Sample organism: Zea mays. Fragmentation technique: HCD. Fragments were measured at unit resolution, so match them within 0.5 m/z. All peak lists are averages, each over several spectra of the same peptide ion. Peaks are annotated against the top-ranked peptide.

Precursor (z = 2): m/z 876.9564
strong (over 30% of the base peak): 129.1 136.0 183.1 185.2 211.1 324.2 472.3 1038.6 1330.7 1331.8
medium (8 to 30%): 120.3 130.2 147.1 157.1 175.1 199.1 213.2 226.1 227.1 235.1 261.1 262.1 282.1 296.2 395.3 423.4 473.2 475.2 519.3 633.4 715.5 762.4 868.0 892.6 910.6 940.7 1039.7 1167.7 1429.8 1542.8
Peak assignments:
147.1 → y_1 +K
262.1 → y_2 +D
519.3 → y_5 +GSL
633.4 → y_6 +N
762.4 → y_7 +E
1038.6 → y_9 +YL
1167.7 → y_10 +E
1330.7 → y_11 +Y
1429.8 → y_12 +V
1542.8 → y_13 +L
211.1 → b_2 +PL
324.2 → b_3 +L
423.4 → b_4 +V
129.1 → y_1-H2O
183.1 → a_2
296.2 → a_3
395.3 → a_4
715.5 → b_6 or y_12 2+
868.0 → prec-H2O 2+
136.0 → imm Y
1039.7 → y_9 iso1
1331.8 → y_11 iso1
Ranking: {"PLLVYEYLENGSLDK": "99%"}
Modifications: none
Explained intensity: 67%
Cleavages seen: 10 of 14
Order not shown by the fragments: P1-L2, Y7-L8, G11-L13